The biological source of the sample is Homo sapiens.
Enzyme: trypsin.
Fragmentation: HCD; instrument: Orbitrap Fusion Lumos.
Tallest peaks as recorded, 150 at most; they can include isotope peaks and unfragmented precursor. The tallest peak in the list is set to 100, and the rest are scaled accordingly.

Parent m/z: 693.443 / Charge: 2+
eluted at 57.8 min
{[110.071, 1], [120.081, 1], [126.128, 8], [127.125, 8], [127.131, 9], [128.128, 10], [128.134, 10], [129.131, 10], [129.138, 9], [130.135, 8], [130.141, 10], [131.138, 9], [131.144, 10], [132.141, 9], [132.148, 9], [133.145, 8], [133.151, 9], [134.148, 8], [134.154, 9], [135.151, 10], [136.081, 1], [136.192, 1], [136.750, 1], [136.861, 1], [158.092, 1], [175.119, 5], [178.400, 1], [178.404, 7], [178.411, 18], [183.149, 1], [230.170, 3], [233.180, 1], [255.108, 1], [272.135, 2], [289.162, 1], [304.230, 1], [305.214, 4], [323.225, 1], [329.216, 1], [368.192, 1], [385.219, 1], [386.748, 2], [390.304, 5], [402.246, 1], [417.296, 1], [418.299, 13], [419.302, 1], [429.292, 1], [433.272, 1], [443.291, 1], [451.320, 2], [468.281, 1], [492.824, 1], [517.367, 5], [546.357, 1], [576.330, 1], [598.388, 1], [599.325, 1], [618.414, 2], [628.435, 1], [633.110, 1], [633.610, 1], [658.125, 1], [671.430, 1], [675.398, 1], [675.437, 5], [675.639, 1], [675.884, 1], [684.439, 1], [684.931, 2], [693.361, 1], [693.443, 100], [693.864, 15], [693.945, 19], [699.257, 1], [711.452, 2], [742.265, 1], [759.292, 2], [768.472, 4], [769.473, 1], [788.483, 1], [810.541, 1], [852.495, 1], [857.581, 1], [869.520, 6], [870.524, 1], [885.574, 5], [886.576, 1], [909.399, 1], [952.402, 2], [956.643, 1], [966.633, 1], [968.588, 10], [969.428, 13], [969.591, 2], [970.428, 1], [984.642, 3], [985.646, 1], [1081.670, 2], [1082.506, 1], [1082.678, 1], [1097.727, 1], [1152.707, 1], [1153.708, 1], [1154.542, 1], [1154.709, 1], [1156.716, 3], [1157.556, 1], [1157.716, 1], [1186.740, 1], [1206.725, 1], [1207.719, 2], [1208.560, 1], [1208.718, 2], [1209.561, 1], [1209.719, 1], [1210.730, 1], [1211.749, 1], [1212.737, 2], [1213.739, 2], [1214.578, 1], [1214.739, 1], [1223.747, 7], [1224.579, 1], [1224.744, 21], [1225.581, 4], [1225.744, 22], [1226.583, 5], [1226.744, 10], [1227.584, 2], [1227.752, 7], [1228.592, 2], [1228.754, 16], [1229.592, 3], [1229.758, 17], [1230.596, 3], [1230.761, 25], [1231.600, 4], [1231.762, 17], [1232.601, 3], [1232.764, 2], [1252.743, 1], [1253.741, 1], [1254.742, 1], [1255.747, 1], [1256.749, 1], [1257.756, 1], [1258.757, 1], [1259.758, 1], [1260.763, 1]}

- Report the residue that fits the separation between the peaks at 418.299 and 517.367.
  The interval measures 99.068 and matches valine (V), residue mass 99.068.

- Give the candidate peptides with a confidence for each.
  * [+304.2071]-LVTGPLVLNR (confident)

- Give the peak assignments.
  prec++ 693.443; prec++ iso1 693.945; b1+ 418.299; reporter 128.134; y9+ 968.588; reporter 128.128; reporter 131.144; reporter 130.141; reporter 135.151; reporter 129.131; reporter 132.141; reporter 129.138; reporter 134.154; reporter 132.148; reporter 127.131; reporter 133.151; reporter 131.138; reporter 130.135; reporter 134.148; reporter 127.125; reporter 126.128; reporter 133.145; y8+ 869.520; b2+ 517.367; y1+ 175.119; b4+ 675.437; a1+ 390.304; b6+ 885.574; intact tag 305.214; y7+ 768.472; b7+ 984.642; y2-NH3+ 272.135; b3+ 618.414; prec-NH3++ 684.931; y9+ iso1 969.591; y6+ 711.452; prec-H2O++ 684.439; y3+ 402.246; a6+ 857.581; y8+ iso1 870.524; b8+ 1097.727; y3-NH3+ 385.219; a7+ 956.643; b7+ iso1 985.646; y1-NH3+ 158.092; y2+ 289.162; b1+ iso1 419.302; y8-NH3+ 852.495; b7-H2O+ 966.633; b6+ iso1 886.576; y7+ iso1 769.473

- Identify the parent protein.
  Large ribosomal subunit protein eL6 (RPL6, Q02878), residues 174 to 183.

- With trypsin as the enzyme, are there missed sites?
  Missed sites: 0.

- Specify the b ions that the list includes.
  b1, b2, b3, b4, b6, b7 and b8.

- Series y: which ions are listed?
  y1, y2, y3, y6, y7, y8 and y9.